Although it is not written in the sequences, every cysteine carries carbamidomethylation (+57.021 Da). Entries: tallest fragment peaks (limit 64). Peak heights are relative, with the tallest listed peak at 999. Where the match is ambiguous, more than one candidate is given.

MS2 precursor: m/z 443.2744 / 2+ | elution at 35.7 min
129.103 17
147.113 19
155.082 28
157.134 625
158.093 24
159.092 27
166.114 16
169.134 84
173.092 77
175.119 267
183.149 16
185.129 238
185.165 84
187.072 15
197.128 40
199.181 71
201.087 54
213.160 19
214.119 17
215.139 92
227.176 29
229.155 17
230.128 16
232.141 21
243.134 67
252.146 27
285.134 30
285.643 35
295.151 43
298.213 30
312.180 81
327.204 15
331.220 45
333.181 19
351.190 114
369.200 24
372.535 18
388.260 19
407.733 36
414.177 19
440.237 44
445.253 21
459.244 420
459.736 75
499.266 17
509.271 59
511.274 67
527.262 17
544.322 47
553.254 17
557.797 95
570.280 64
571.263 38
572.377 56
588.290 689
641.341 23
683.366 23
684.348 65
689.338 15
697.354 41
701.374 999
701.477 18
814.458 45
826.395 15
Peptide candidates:
#1 EAILAAAVK [90%]
Modified residues: none
Matched intensity: 5%
Bond coverage: 4 of 8
Observed mass: 884.534 Da
Residues whose order the peaks leave open: E1-A2, L4-A5, A6-V8
What each peak is:
a2: 173.092
y6: 572.377
b2: 201.087
y1: 147.113
y4: 388.260
y1-H2O: 129.103
y2-NH3: 229.155

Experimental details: Sample origin: Moorella thermoacetica ATCC 39073. Recorded for this sample: strain: ATCC 39073. The digestion used trypsin. Data were collected with HCD fragmentation on Orbitrap Fusion Lumos.